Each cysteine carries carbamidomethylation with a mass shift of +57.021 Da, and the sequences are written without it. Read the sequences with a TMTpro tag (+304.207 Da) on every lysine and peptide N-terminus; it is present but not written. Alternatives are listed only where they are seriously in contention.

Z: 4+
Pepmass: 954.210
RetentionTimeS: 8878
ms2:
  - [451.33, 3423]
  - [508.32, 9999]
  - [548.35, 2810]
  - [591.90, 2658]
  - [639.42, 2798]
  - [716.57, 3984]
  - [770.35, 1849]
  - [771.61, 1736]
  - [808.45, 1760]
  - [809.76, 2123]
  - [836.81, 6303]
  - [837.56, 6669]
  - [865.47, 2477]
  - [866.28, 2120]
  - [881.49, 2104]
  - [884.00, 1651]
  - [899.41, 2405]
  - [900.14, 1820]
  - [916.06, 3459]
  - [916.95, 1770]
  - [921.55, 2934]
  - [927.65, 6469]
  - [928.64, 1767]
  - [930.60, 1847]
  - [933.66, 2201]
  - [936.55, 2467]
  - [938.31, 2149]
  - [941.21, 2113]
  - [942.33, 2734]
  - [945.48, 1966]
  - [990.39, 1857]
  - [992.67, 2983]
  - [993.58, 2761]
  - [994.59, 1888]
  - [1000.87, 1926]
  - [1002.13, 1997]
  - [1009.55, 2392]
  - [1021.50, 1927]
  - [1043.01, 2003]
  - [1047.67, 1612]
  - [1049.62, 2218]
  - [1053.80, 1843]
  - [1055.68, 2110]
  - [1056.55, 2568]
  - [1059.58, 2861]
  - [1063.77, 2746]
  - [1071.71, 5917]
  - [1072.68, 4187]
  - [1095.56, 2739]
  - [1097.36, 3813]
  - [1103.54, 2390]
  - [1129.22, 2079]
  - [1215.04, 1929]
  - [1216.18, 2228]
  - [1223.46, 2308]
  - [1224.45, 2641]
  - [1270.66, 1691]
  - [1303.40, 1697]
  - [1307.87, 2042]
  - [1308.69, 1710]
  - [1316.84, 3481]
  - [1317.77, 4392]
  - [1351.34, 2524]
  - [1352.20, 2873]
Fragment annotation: {"451.33": "y1 +K", "508.32": "y2 +G", "639.42": "y3 +M", "770.35": "y4 +M", "899.41": "y5 +E", "1095.56": "y7 +PV", "548.35": "y7^2+", "591.90": "y8^2+ +S", "900.14": "y13^2+", "992.67": "y15^2+ +GQ", "1043.01": "y16^2+ +T", "1071.71": "y17^2+ +G", "808.45": "b4", "865.47": "b5 +G", "716.57": "b10^2+", "916.06": "b14^2+", "1316.84": "b21^2+", "881.49": "y5-H2O"}
Best match: VFAWGMGTNYQLGTGQDEDAWSPVEMMGK
Est. probability: 0.99
Not ruled out: none found
Elemental formula: C157[13C]14H255N37[15N]4O51S3; Theoretical neutral mass: 3812.8134 Da; Share of listed intensity explained: 33%; Bond coverage: 14 of 28; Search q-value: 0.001; Source protein: Regulator of chromosome condensation (RCC1, P18754); Species: Homo sapiens; Order not shown by the fragments: V1-W4, M6-Y10, Q11-L12, G15-Q16, D17-W21, P23-V24

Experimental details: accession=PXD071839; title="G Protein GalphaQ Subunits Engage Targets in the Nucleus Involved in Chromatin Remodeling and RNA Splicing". Species sampled: Homo sapiens. Biotin labeling (500 µM, 1 h), streptavidin pulldown, on-bead trypsin digestion, TMT10plex labeling, high-pH reversed-phase fractionation into 8 fractions; nano-LC C18 on Orbitrap Fusion with multinotch SPS-MS3; Proteome Discoverer 2.4. Sample details: strain: HEK293A; material: cells; extract: streptavidin pulldown of biotinylated proteins; multiplexed conditions: Galphaq(Q209L)-TurboID, Galphaq(wild type)-TurboID, TurboID-CaaX control. Proteins were digested with trypsin. Precursors were fragmented using CID; instrument: Orbitrap Fusion. Low-resolution MS/MS; allow 0.5 m/z on fragment masses.